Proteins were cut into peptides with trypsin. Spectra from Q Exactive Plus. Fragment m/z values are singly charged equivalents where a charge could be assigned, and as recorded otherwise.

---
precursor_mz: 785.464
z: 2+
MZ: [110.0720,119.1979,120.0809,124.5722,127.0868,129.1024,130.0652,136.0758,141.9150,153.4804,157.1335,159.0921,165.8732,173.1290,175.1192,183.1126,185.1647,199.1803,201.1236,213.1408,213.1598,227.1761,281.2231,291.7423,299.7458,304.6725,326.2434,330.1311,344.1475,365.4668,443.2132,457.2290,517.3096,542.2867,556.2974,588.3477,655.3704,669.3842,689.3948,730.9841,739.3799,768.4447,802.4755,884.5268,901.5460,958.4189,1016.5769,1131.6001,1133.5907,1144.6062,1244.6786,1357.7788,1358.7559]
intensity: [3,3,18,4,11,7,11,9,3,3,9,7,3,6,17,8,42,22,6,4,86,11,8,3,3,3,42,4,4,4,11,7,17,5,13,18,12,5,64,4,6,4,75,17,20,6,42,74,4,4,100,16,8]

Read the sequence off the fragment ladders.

The uncharged mass of the precursor at m/z 785.464 (2+) is 1568.913 Da.

For the y series, read from the C-terminus and start from water plus a proton (19.018):
y1 175.1192: +156.1014 = R
y? 517.3096: +342.1904 = perhaps R + W (order unknown)
y? 588.3477: +71.0381 = A
y? 689.3948: +101.0471 = T
y? 802.4755: +113.0807 = L/I
y? 901.5460: +99.0705 = V
y? 1016.5769: +115.0309 = D
y? 1131.6001: +115.0232 = D
y? 1244.6786: +113.0785 = L/I
y? 1357.7788: +113.1002 = L/I
From the last y ion up to MH+: 212.14 = perhaps L/I + V (order unknown)

b ions read from the N-terminal end; the starting point is a proton (1.007):
b2 213.1598: +212.1525 = perhaps L/I + V (order unknown)
b3 326.2434: +113.0836 = L/I
b? 669.3842: +343.1408 = residues not identified by this step
b? 768.4447: +99.0605 = V

What the steps support is [212.1525]LLDDVLTA[342.1904]R; they leave the rest open. Any L could be I.

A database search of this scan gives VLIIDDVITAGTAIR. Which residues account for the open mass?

212.1525 = VL (calculated 212.152)
342.1904 = GTAI (calculated 342.190)
Whole peptide: calculated 1568.914 Da, measured 1568.913.

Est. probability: 99%
Marked peaks: y1 +R (175.1192) | y5 (517.3096) | y6 +A (588.3477) | y7 +T (689.3948) | y8 +I (802.4755) | y9 +V (901.5460) | y10 +D (1016.5769) | y11 +D (1131.6001) | y12 +I (1244.6786) | y13 +I (1357.7788) | b2 +VL (213.1598) | b3 +I (326.2434) | b6 +IDD (669.3842) | b7 +V (768.4447) | y9-NH3 (884.5268) | a2 (185.1647) | LI-CO internal (199.1803) | LI internal (227.1761) | DDV internal (330.1311) | IDD internal (344.1475) | IDDV internal (443.2132) | IIDD internal (457.2290)